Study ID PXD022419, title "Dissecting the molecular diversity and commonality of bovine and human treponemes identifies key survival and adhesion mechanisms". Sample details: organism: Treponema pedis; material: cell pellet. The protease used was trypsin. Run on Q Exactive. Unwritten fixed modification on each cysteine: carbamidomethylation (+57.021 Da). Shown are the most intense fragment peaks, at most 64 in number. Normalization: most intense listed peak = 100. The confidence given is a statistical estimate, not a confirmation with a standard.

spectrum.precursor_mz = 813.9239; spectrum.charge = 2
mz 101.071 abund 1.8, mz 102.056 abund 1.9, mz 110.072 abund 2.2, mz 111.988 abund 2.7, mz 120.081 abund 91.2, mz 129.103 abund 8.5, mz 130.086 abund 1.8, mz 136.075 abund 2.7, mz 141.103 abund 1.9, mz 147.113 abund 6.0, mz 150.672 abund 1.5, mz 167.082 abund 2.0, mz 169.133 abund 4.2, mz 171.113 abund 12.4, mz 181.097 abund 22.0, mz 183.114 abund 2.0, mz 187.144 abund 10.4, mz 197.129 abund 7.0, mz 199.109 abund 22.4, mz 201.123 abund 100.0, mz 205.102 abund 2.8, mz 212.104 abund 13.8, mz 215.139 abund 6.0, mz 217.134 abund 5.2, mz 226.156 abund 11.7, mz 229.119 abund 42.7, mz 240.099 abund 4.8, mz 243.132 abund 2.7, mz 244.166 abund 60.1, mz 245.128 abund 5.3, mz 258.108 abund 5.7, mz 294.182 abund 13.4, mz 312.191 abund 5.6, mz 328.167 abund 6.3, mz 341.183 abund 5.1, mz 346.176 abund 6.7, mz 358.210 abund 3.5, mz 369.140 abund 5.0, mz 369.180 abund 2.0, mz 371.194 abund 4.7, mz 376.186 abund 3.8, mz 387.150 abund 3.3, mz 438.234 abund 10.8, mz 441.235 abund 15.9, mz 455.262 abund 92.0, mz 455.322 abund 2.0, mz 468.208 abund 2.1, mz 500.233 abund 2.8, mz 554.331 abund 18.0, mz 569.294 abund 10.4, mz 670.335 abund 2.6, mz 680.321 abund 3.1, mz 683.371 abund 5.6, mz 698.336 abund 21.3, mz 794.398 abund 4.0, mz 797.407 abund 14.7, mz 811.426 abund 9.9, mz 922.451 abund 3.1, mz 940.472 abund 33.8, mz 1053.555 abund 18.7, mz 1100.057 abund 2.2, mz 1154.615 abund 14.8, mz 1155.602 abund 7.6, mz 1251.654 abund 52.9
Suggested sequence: DIFPTIEQEVPNPK, high, 99%
Modifications: none
Calculated mass: 1625.8301 Da
Error: +1.9 ppm
Explained intensity: 94%
Backbone bonds with an ion: 12 of 13
Observed mass: 1625.833 Da
Order taken from the database: D1-I2
Peaks accounted for: y1 +K = 147.113 | y2 +P = 244.166 | y3 +N = 358.210 | y4 +P = 455.262 | y5 +V = 554.331 | y6 +E = 683.371 | y7 +Q = 811.426 | y8 +E = 940.472 | y9 +I = 1053.555 | y10 +T = 1154.615 | y11 +P = 1251.654 | b2 +DI = 229.119 | b3 +F = 376.186 | y1-18 = 129.103 | y1-17 = 130.086 | y2-18 = 226.156 | y3-17 = 341.183 | y4-17 = 438.234 | y7-17 = 794.398 | y8-18 = 922.451 | y10-17^2 = 569.294 | a2 = 201.123 | VP-28 internal = 169.133 | PT-28 internal = 171.113 | PT-18 internal = 181.097 | TI-28 internal = 187.144 | VP internal = 197.129 | PT internal = 199.109 | PN internal = 212.104 | TI internal = 215.139 | FP-28 internal = 217.134 | EQ-18 internal = 240.099 | IE internal = 243.132 | FP internal = 245.128 | EQ internal = 258.108 | PTI-18 internal = 294.182 | PTI internal = 312.191 | FPT-18 internal = 328.167 | FPT internal = 346.176 | EQE-18 internal = 369.140 | IEQ internal = 371.194 | EQE internal = 387.150 | PTIE internal = 441.235 | IEQE internal = 500.233 | PTIEQE internal = 698.336 | imm(Q) = 101.071 | imm(E) = 102.056 | imm(F) = 120.081